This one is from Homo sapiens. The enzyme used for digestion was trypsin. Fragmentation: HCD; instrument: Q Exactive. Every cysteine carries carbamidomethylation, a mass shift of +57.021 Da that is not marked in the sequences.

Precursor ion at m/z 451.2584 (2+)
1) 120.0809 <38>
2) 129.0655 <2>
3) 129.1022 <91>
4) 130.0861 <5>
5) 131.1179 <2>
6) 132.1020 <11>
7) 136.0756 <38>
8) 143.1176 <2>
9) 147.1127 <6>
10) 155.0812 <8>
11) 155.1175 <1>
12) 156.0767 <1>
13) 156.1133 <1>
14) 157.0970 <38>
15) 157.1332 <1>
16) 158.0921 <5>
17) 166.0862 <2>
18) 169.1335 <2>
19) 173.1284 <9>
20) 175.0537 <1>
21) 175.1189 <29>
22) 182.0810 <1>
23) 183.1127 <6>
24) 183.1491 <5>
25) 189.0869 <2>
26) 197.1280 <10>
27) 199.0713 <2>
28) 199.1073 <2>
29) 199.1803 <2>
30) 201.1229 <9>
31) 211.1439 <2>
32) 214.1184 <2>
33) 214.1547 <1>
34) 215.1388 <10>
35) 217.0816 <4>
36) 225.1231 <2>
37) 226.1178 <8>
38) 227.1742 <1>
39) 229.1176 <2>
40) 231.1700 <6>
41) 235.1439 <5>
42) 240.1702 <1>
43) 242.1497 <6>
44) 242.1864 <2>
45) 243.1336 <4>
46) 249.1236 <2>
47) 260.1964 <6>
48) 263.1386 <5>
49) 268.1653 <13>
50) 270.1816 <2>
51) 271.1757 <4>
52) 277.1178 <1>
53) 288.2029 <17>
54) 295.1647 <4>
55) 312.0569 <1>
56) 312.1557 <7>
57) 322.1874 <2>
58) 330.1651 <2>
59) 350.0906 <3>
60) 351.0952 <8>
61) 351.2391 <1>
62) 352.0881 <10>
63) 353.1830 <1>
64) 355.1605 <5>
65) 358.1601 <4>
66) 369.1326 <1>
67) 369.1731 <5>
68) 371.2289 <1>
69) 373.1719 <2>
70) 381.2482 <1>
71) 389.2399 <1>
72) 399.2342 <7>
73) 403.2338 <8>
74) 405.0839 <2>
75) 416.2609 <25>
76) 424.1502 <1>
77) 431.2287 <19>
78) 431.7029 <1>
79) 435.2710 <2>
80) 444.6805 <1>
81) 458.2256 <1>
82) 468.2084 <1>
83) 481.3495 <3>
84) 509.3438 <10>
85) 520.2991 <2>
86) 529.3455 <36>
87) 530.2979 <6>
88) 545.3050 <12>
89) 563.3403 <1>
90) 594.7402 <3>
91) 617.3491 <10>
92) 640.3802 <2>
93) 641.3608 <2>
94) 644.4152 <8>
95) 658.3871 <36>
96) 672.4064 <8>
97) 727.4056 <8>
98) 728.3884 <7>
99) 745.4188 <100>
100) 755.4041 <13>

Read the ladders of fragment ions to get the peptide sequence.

Neutral mass 900.502 Da (precursor m/z 451.2584, 2+).

y series | from C-terminus | start H2O + H+ (19.018):
y1 175.1189: +156.1011 = R
y2 288.2029: +113.0840 = L/I
y3 416.2609: +128.0580 = Q
y4 529.3455: +113.0846 = L/I
y5 658.3871: +129.0416 = E
y6 745.4188: +87.0317 = S
Final y -> MH+: 156.09 = a gap consistent with R, or G + V

The b ions, taken from the N-terminus, build up from a proton (1.007):
b? 157.0970: +156.0897 = a gap consistent with R, or G + V
b? 373.1719: +216.0749 = a gap consistent with D + T, or E + S

Partial sequence: {156.0897}SELQLR. Leu and Ile weigh the same, so both are written L.

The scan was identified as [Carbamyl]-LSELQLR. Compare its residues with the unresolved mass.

Gap 156.0897 -> [Carbamyl]-L (156.090)
Its calculated mass is 900.503 Da, and the precursor gives 900.502.

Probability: 0.90
Peak labels:
| m/z | ion |
|---|---|
| 129.1022 | a1 |
| 157.0970 | b1 |
| 158.0921 | y1-NH3 |
| 175.1189 | y1 |
| 189.0869 | int SE-CO |
| 199.0713 | int SE-H2O |
| 214.1547 | int LQ-CO |
| 215.1388 | int EL-CO |
| 217.0816 | int SE |
| 225.1231 | int EL-H2O |
| 226.1178 | b2-H2O |
| 242.1497 | int LQ |
| 243.1336 | int EL |
| 271.1757 | y2-NH3 |
| 288.2029 | y2 |
| 312.1557 | int SEL-H2O |
| 330.1651 | int SEL |
| 355.1605 | b3-H2O |
| 373.1719 | b3 |
| 399.2342 | y3-NH3 |
| 416.2609 | y3 |
| 458.2256 | int SELQ |
| 529.3455 | y4 |
| 640.3802 | y5-H2O |
| 641.3608 | y5-NH3 |
| 658.3871 | y5 |
| 728.3884 | y6-NH3 |
| 745.4188 | y6 |